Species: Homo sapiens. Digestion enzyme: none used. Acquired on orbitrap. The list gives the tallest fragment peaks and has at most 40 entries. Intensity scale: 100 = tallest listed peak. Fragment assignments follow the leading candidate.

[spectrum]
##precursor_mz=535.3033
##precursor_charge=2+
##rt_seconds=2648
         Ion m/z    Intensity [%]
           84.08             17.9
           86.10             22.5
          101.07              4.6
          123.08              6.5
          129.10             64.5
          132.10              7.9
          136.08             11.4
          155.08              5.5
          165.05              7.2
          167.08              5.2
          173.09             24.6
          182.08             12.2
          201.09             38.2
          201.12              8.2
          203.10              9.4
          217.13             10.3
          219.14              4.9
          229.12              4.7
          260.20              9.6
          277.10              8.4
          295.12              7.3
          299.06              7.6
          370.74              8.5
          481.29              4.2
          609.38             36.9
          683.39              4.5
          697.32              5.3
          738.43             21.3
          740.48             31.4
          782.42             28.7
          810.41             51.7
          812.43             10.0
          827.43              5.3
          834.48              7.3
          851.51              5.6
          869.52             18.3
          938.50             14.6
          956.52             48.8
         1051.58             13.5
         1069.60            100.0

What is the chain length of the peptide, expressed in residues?
Peptide length = 10 residues.

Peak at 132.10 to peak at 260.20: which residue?
A residue mass of 128.09, that of lysine (K), matches the observed gap of 128.10.

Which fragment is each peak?
K-NH3 immonium 84.08
L/I immonium 86.10
y1 132.10
a2 173.09
b2 201.09
y2 260.20
y7++ 370.74
int(PRGGL) 481.29
int(PRGGLK) 609.38
b7 697.32
y7 740.48
a8 782.42
b8 810.41
y8-H2O 851.51
y8 869.52
b9 938.50
prec 1069.60

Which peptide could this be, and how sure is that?
AEEPRGGLKI, probability 99%

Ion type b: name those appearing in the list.
b2, b7, b8 and b9.